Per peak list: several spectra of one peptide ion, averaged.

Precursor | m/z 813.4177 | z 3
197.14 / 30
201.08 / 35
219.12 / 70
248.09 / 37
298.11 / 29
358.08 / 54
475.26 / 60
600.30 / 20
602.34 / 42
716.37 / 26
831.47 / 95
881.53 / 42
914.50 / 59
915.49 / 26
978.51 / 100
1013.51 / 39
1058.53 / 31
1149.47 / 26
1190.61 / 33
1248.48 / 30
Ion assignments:
| m/z | ion |
|---|---|
| 978.51 | y9 |
| 831.47 | y8 |
| 475.26 | y4 |
| 248.09 | y2 |
| 1190.61 | y11 |
| 1248.48 | b12 |
| 716.37 | b7-H2O |
| 1149.47 | b11 |
Best hit: TANFVNSWGDGVLVM(+15.99)VSGLVQTK
Reliability: good, 90%
Alternative assignments: none close
Modified residues: oxidation on M15
Formula: C108H172N28O34S
Bond coverage: 6 of 22

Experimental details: Sample organism: Zea mays. Fragmentation used: HCD. Fragment masses are of low resolution, good to about 0.5 m/z.